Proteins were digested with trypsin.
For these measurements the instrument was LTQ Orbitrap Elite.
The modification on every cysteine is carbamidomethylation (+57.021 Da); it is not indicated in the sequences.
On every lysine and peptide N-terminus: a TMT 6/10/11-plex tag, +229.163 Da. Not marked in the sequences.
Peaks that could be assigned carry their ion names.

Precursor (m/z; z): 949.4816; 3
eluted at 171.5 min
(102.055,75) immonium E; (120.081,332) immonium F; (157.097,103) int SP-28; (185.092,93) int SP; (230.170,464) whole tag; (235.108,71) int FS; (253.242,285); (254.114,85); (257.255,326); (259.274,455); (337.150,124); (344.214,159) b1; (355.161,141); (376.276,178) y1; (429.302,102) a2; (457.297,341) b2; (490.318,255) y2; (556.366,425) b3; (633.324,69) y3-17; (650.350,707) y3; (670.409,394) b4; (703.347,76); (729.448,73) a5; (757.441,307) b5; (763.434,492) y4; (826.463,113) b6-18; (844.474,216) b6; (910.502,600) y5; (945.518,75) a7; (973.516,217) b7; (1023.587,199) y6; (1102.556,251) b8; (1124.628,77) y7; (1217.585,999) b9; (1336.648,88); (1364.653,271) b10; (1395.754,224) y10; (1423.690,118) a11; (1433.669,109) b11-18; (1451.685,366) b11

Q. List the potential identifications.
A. NIVNSSEEDFSPSSTLFICNK (confidence 0.99)

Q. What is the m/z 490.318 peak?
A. The ion at m/z 490.318 is y2, corresponding to the last 2 residues (NK), charge 1+.

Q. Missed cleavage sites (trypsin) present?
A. Missed cleavages: none.

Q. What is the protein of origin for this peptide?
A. Receptor-interacting serine/threonine-protein kinase 5 (MGAL_10B022199, A0A8B6D3Z5), residues 280 to 300.